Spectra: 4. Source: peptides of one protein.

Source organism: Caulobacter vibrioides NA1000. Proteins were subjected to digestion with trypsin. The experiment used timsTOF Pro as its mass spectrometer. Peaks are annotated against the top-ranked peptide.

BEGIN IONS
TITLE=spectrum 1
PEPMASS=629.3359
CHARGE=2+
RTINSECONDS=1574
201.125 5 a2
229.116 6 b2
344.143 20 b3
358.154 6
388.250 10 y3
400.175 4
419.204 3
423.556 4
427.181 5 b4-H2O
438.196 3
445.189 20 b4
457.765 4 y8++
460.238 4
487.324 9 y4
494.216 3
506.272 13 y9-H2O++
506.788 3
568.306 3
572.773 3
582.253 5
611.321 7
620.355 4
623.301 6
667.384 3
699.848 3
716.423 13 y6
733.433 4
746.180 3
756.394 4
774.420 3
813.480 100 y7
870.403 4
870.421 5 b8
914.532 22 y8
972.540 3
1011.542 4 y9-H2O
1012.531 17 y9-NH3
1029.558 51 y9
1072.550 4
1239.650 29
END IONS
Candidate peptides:
  DIDTPTQVIQK (prob. 99%)

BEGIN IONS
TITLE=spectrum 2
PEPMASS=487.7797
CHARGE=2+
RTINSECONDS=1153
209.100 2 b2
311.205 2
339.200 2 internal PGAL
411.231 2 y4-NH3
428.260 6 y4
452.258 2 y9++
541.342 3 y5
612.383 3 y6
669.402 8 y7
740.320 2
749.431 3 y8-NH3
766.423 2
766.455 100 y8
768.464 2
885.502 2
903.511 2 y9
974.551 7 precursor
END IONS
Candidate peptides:
  AHPGALPVGR (prob. 99%)

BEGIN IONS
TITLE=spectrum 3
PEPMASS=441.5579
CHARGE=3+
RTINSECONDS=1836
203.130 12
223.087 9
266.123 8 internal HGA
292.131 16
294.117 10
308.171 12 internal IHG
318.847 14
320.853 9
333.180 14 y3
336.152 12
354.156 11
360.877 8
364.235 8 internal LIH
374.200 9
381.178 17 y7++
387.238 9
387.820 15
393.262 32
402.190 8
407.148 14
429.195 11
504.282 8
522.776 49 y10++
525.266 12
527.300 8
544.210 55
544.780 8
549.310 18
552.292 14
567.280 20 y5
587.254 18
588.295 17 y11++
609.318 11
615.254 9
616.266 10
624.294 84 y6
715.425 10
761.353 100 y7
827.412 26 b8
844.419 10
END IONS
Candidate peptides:
  FMGLIHGAYDAK (prob. 99%)

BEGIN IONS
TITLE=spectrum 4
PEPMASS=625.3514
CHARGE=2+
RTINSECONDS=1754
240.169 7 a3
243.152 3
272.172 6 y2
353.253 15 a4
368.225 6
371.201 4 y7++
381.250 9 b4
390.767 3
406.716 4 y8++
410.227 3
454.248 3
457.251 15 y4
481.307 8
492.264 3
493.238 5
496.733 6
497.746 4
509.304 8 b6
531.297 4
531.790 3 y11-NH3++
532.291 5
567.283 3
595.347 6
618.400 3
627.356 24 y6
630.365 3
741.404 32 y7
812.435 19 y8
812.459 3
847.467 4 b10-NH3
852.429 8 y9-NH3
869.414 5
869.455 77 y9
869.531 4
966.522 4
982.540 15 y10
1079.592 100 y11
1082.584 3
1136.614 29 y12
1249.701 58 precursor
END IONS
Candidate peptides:
  LGPIGANGLANPR (prob. 99%)

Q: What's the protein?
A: Homogentisate 1,2-dioxygenase (hmgA, B8H072).

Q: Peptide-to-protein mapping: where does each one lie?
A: AHPGALPVGR (17-26), LGPIGANGLANPR (206-218), DIDTPTQVIQK (229-239), FMGLIHGAYDAK (333-344).

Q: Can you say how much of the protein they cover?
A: They cover 46 of 425 residues (11%).